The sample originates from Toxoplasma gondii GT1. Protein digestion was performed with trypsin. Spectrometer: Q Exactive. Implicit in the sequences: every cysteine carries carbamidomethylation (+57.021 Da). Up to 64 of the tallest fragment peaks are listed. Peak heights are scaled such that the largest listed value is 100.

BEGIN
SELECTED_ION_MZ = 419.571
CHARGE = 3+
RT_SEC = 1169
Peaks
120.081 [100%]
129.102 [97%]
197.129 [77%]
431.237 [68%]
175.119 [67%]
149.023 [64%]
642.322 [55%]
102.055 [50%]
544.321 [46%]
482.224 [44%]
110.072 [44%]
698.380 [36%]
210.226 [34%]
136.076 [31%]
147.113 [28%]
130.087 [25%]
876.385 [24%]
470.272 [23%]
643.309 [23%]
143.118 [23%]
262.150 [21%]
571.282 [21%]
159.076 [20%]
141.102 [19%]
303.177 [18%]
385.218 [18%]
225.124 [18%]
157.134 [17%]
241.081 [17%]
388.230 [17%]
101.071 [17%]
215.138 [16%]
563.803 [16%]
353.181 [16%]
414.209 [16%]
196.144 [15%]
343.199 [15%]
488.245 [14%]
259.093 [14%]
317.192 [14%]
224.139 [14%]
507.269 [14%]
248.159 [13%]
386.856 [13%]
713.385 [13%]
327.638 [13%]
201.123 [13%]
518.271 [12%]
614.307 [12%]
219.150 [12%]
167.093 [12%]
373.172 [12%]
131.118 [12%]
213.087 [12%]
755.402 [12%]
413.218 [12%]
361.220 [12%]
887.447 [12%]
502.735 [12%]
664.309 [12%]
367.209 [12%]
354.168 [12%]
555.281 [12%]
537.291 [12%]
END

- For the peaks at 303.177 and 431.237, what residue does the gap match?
  Measured gap 128.060 versus residue mass 128.059: a match to glutamine (Q).

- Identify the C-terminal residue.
  Residue: arginine (R).

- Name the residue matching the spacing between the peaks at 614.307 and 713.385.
  Between the peaks lies a gap of 99.078, matching valine (V), for which the residue mass is 99.068.

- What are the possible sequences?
  LQKEDVLQQR
How sure: 99%

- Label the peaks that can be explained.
  y1 +R 175.119
y2 +Q 303.177
y3 +Q 431.237
y4 +L 544.321
y7 +EDV 887.447
b5 614.307
b6 +V 713.385
y3-NH3 414.209
y9-NH3²⁺ 563.803
b2-H2O 224.139
b2-NH3 225.124
imm. Q 101.071
imm. E 102.055

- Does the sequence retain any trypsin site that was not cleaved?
  1, C-terminal to K3.

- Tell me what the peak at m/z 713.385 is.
  m/z 713.385 is identified as b6, representing the first 6 residues (LQKEDV), charge 1+.